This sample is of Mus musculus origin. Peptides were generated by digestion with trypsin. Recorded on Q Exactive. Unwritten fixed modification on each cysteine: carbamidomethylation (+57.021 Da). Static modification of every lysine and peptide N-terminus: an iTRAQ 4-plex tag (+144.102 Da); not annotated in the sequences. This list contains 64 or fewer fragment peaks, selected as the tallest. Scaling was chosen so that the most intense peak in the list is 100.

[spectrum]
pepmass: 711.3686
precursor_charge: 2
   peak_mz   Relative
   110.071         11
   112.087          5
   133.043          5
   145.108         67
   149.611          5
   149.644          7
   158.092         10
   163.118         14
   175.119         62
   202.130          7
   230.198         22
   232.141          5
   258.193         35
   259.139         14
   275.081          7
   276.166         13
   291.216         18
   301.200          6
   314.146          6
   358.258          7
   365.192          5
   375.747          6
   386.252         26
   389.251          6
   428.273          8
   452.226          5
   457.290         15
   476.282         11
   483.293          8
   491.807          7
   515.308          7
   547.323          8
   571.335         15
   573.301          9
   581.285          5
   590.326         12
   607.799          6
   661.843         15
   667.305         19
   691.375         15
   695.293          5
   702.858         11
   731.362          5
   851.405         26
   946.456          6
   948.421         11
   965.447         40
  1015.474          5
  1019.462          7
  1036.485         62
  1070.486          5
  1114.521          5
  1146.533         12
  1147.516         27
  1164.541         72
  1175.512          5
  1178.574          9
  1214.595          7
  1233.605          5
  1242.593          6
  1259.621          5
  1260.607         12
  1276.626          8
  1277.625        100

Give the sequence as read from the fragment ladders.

The neutral mass of the precursor (m/z 711.3686, 2+) is 1420.723 Da.

y ions read from the C-terminal end; the starting point is water plus a proton (19.018):
y1 175.119: +156.101 = R
y2 276.166: +101.047 = T
y3 389.251: +113.085 = L/I
y4 476.282: +87.031 = S
y5 590.326: +114.044 = N
y6 691.375: +101.049 = T
y7 851.405: +160.030 = C(+57.02)
y8 965.447: +114.042 = N
y9 1036.485: +71.038 = A
y10 1164.541: +128.056 = Q
MH+ minus the last y ion: 257.19 = L/I with the terminal +144.10

b ladder from the N-terminus, baseline proton = 1.007:
b1 258.193: +257.186 = L/I with the terminal +144.10
b2 386.252: +128.059 = Q
b3 457.290: +71.038 = A
b4 571.335: +114.045 = N
b5 731.362: +160.027 = C(+57.02)
b7 946.456: +215.094 = a mass that would fit N + T, or Q + S

LQANCTNSITR is the matched peptide, and its calculated mass is 1420.721 Da. Note that the steps do not separate L from I.

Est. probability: 99%
Peak labels: 112.087 immonium R-NH3; 133.043 immonium C(cam); 145.108 whole tag; 158.092 y1-NH3; 175.119 y1; 230.198 a1; 258.193 b1; 259.139 y2-NH3; 275.081 int NC; 276.166 y2; 314.146 int QAN; 358.258 a2; 386.252 b2; 389.251 y3; 457.290 b3; 476.282 y4; 571.335 b4; 573.301 y5-NH3; 590.326 y5; 691.375 y6; 702.858 parent-NH3(2+); 731.362 b5; 851.405 y7; 946.456 b7; 948.421 y8-NH3; 965.447 y8; 1015.474 b8-H2O; 1019.462 y9-NH3; 1036.485 y9; 1146.533 y10-H2O; 1147.516 y10-NH3; 1164.541 y10